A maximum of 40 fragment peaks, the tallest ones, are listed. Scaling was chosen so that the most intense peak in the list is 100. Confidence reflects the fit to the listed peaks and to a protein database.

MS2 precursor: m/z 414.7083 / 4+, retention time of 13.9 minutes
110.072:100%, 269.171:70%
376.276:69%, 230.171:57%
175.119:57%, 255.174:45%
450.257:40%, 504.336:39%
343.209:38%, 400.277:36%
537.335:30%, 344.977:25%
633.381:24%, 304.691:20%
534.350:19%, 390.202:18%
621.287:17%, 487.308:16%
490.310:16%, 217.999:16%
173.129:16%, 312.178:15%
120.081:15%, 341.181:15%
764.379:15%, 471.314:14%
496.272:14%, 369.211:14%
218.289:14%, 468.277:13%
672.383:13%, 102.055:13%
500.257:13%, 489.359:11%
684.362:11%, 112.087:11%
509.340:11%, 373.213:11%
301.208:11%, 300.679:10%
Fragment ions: y1 +R at 175.12, y2 +H at 312.18, y6 at 764.38, b1 +[TMT6plex]-C[Carbamidomethyl] at 390.20, b4 +SSG at 621.29, H immonium at 110.07, R-NH3 immonium at 112.09, tag ion at 230.17
Suggested sequence: [TMT6plex]-C[Carbamidomethyl]SSGASLDSHLHR
Certainty: 90%
Modifications: a TMT 6/10/11-plex tag on the N-terminus and carbamidomethylation on C1
Chemical formula: C64[13C]4H111N22[15N]O23S
Mass error: -0.5 ppm
Explained intensity: 29%
Observed mass: 1654.804 Da
Stretches of unproven order: S2-G4, A5-L7, D8-L11

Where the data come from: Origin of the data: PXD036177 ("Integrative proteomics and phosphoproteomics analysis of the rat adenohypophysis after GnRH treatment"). Sample: Rattus norvegicus. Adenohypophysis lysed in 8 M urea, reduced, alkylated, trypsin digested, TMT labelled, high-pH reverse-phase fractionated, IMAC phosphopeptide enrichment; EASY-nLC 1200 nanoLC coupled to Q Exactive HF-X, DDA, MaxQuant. Conditions of this sample: material: adenohypophysis; multiplexed conditions: negative control and GnRH (gonadorelin) treated. Peptides were produced with trypsin as the protease. The fragments were produced by HCD.